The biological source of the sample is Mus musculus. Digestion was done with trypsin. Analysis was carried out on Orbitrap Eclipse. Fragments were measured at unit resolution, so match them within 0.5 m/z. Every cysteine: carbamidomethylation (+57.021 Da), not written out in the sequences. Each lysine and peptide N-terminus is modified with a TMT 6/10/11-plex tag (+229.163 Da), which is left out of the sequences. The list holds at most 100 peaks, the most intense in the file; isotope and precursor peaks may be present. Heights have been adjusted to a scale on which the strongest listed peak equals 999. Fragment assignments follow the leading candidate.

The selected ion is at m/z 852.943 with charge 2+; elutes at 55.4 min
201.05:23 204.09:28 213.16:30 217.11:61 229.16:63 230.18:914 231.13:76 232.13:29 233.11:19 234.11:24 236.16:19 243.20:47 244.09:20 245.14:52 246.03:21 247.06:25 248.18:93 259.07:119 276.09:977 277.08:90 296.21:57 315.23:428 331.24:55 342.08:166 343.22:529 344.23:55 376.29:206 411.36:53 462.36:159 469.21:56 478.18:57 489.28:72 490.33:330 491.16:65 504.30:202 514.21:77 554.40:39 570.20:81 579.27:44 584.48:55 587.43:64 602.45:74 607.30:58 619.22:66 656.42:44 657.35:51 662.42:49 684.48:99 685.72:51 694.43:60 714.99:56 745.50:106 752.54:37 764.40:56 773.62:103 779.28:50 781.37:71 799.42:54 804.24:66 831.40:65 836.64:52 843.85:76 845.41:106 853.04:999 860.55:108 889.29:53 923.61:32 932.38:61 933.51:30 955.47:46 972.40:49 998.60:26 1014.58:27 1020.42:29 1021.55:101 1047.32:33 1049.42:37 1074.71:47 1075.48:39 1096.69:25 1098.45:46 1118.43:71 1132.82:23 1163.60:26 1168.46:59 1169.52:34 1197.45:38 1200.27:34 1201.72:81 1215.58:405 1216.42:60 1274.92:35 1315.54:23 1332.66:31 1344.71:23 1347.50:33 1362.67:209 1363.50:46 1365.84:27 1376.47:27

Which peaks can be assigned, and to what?
y2: 276.09
y4: 504.30
y7: 845.41
y8: 932.38
y9: 1118.43
y10: 1215.58
y11: 1362.67
b1: 343.22
b2: 490.33
b3: 587.43
b4: 773.62
b5: 860.55
b8: 1201.72
y2-17: 259.07
y11-18: 1344.71
a1: 315.23
a2: 462.36
a4: 745.50
b2 iso1: 491.16
y8 iso1: 933.51
y10 iso1: 1216.42
y11 iso1: 1363.50

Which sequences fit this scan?
IFPWSPEDIDTR
Est. probability: 99%

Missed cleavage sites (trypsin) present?
None present.

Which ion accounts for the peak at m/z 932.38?
It is y8 at m/z 932.38: the last 8 residues (SPEDIDTR), charge 1+.

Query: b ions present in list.
b1, b2, b3, b4, b5 and b8.